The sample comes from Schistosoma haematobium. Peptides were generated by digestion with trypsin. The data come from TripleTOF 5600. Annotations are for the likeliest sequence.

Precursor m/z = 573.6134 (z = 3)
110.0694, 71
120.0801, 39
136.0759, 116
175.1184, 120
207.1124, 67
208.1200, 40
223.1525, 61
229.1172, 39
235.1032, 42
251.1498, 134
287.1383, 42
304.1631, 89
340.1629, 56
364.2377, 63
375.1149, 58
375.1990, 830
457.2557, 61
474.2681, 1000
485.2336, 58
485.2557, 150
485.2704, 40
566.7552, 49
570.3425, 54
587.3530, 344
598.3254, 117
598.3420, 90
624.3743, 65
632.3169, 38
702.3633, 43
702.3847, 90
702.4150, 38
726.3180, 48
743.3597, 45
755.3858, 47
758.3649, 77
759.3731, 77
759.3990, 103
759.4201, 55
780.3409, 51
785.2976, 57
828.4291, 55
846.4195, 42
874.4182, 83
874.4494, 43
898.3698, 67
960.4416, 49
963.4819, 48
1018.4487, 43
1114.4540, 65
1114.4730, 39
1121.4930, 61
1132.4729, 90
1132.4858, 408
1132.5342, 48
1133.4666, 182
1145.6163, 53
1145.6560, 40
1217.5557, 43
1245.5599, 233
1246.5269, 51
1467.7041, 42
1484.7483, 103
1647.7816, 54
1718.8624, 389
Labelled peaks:
175.1184 → y1 +R
304.1631 → y2 +E
375.1990 → y3 +A
474.2681 → y4 +V
587.3530 → y5 +L
702.3847 → y6 +D
759.3990 → y7 +G
874.4182 → y8 +D
1121.4930 → y10 +C(+57.02)S
1647.7816 → y14
235.1032 → b2 +AY
485.2557 → b4 +LH
598.3420 → b5 +I
758.3649 → b6 +C(+57.02)
960.4416 → b8 +SD
1132.4729 → b10 +GD
1245.5599 → b11 +L
287.1383 → y2-NH3
1217.5557 → y11-NH3
1467.7041 → y13-NH3
1114.4540 → b10-H2O
207.1124 → a2
457.2557 → a4
570.3425 → a5
229.1172 → DL internal
251.1498 → LH internal
364.2377 → LHI internal
375.1149 → SDGD internal
110.0694 → imm H
136.0759 → imm Y
Top candidate: AYLHIC(+57.02)SDGDLVAER
Est. probability: 0.99
PTMs: carbamidomethylation on C6; Formula: C73H115N21O25S; Calculated monoisotopic mass: 1717.8094 Da; Error: +5.2 ppm; Cleavages seen: 13 of 14; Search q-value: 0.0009